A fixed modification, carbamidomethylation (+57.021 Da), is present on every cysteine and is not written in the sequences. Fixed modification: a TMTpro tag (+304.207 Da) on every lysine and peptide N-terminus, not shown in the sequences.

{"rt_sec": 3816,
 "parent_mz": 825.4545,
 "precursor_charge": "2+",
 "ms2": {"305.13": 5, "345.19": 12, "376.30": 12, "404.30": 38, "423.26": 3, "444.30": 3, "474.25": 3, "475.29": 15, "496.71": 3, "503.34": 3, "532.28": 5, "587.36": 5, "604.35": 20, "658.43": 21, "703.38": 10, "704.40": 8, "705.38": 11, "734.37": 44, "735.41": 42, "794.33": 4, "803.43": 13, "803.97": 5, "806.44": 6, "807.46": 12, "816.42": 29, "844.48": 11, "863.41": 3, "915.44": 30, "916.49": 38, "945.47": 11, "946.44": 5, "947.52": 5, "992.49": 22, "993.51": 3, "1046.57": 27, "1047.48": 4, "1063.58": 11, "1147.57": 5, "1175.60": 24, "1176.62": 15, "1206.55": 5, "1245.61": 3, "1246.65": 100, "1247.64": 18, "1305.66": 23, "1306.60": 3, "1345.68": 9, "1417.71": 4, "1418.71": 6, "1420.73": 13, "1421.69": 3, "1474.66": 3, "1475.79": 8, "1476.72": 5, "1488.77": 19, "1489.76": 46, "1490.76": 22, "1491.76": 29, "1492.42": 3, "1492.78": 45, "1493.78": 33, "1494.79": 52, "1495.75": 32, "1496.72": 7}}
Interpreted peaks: 345.19: y3 +IGR, 474.25: y4 +E, 587.36: y5 +L, 658.43: y6 +A, 844.48: y8 +GE, 945.47: y9 +T, 1046.57: y10 +T, 1175.60: y11 +E, 1246.65: y12 +A, 404.30: b1 +V, 475.29: b2 +A, 604.35: b3 +E, 705.38: b4 +T, 806.44: b5 +T, 863.41: b6 +G, 992.49: b7 +E, 1063.58: b8 +A, 1305.66: b10 +LE, 1418.71: b11 +I, 1475.79: b12 +G, 376.30: a1, 816.42: p-18^2, 946.44: y9 13C, 993.51: b7 13C, 1047.48: y10 13C, 1247.64: y12 13C, 1306.60: b10 13C, 1476.72: b12 13C
Possible peptides:
#1 VAETTGEALEIGR (confidence 0.99)
Modified residues: only the fixed ones
Mass error: -0.7 ppm
Explained intensity: 44%
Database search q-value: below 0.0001
Precursor neutral mass: 1648.894 Da
Residues the ladder does not order: none

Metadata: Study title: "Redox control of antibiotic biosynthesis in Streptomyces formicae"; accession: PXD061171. The sample analysed here came from Streptomyces formicae. Sample conditions: material: whole-cell biomass; medium: SFM agar; time: 5 days growth. Digested with trypsin. Setup: Orbitrap Eclipse, CID. Fragment m/z values are accurate only to about 0.5.